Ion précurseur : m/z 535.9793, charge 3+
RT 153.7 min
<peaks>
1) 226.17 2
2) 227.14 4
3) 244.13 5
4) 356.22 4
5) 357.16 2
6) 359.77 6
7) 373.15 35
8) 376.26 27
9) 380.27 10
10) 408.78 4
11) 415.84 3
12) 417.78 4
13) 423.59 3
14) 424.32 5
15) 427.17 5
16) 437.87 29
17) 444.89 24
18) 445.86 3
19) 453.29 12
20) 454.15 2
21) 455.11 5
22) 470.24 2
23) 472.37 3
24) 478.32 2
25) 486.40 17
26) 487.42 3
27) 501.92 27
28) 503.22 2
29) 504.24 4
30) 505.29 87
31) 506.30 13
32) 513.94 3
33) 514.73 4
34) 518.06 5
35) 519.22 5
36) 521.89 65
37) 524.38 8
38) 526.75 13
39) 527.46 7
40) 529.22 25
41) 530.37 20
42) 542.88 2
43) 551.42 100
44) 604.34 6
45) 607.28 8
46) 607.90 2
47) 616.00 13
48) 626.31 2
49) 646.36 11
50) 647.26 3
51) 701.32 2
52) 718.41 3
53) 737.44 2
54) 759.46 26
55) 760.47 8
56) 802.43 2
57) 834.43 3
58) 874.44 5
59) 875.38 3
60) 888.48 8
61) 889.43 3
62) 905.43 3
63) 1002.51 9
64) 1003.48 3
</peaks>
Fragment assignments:
376.26	y1 +K(tmt)
505.29	y2 +E
604.34	y3 +V
718.41	y4 +N
424.32	y5++ +E
646.36	b4
759.46	b5 +I
380.27	b5++
888.48	b6 +E
444.89	b6++
1002.51	b7 +N
501.92	b7++
551.42	b8++ +V
616.00	b9++ +E
506.30	y2 iso1
647.26	b4 iso1
760.47	b5 iso1
889.43	b6 iso1
1003.48	b7 iso1
Candidate: (tmt)-ATMLIENVEK(tmt) (99%)
PTMs: a TMT 6/10/11-plex tag on the N-terminus and a TMT 6/10/11-plex tag on K10
Elemental formula: C65[13C]8H126N14[15N]2O21S
Calculated monoisotopic mass: 1604.9213 Da
Mass error: -3.3 ppm
Explained intensity: 52%
Bond coverage: 6 of 9
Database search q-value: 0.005

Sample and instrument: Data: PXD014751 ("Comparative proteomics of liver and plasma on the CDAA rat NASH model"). The sample is from Rattus norvegicus. Experimental condition: strain: Han Wistar (RjHan:WI); time: 12 weeks on diet; diet: CDAA and CSAA animals mixed in one TMT plex. The protein sample was treated with trypsin for digestion. Fragmentation by CID; spectra measured on Orbitrap Fusion Lumos. Expect fragment mass errors of up to 0.5 m/z.